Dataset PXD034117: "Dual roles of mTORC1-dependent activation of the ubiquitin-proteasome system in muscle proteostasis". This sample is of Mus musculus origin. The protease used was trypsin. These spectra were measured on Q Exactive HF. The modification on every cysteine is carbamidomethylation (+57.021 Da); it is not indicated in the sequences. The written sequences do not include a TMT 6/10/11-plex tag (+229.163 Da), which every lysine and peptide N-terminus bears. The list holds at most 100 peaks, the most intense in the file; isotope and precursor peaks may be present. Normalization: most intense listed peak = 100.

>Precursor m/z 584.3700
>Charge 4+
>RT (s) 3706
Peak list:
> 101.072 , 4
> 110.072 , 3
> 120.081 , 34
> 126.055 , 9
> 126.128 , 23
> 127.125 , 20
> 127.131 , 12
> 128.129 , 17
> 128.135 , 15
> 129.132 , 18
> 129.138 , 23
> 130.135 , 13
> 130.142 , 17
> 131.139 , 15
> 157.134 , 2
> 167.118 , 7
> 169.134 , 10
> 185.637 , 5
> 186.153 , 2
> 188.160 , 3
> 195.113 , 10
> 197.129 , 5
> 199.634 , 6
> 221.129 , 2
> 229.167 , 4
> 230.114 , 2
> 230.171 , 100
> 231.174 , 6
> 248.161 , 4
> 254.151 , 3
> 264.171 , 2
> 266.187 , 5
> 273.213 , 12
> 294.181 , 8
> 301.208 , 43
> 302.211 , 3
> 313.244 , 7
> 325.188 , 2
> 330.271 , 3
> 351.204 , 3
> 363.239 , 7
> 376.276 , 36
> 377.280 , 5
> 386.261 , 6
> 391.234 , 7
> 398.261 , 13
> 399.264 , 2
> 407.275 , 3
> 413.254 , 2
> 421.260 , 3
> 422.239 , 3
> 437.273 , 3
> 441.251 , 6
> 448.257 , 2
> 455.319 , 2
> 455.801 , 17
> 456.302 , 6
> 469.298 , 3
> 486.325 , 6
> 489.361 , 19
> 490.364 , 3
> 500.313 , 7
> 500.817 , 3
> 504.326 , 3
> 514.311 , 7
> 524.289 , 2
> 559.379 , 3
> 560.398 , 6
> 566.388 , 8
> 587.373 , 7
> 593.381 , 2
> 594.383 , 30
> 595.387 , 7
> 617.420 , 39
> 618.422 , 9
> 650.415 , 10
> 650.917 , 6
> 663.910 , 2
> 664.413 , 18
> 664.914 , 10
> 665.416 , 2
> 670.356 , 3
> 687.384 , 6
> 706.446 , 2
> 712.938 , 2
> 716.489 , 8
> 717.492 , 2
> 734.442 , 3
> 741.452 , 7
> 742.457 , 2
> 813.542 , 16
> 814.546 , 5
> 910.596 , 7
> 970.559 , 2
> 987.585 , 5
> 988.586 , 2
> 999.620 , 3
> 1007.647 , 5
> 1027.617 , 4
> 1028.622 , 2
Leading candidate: APPVFTQKPPPVGALK
Certainty: near certain, 99%
Could also be: nothing close
Formula: C103[13C]12H187N22[15N]3O25 | Calculated mass: 2333.4444 Da | Precursor mass error: +2.8 ppm | Backbone bonds with an ion: 13 of 15 | Protein: Titin (Ttn, A2ASS6) | Protein positions: 7344-7359 | Residues whose order the peaks leave open: P3-V4, T6-Q7
Interpreted peaks:
376.276,y1+
489.361,y2+
560.398,y3+
617.420,y4+
716.489,y5+
813.542,y6+
407.275,y6++
910.596,y7+
455.801,y7++
1007.647,y8+
504.326,y8++
301.208,b1+
398.261,b2+
594.383,b4+
741.452,b5+
970.559,b7+
664.413,b8++
712.938,b9++
273.213,a1+
566.388,a4+
167.118,internal-PP-CO
169.134,internal-PV-CO
195.113,internal-PP
197.129,internal-PV
230.114,internal-TQ
254.151,internal-PVG
294.181,internal-PPV
325.188,internal-PVGA
351.204,internal-PPVG
391.234,internal-PPPV
422.239,internal-PPVGA
441.251,internal-PPVF
448.257,internal-PPPVG
455.319,internal-KP
486.325,internal-QK
587.373,internal-TQK
670.356,internal-PPVFTQ
734.442,internal-FTQK
101.072,Q immonium
120.081,F immonium
230.171,whole tag
126.128,reporter ion
127.125,reporter ion
127.131,reporter ion
128.129,reporter ion
128.135,reporter ion
129.132,reporter ion
129.138,reporter ion
130.135,reporter ion
130.142,reporter ion
131.139,reporter ion
231.174,whole tag M+1
302.211,b1+ M+1
377.280,y1+ M+1
399.264,b2+ M+1
456.302,y7++ M+1
490.364,y2+ M+1
595.387,b4+ M+1
618.422,y4+ M+1
664.914,b8++ M+1
665.416,b8++ M+2
717.492,y5+ M+1
742.457,b5+ M+1
814.546,y6+ M+1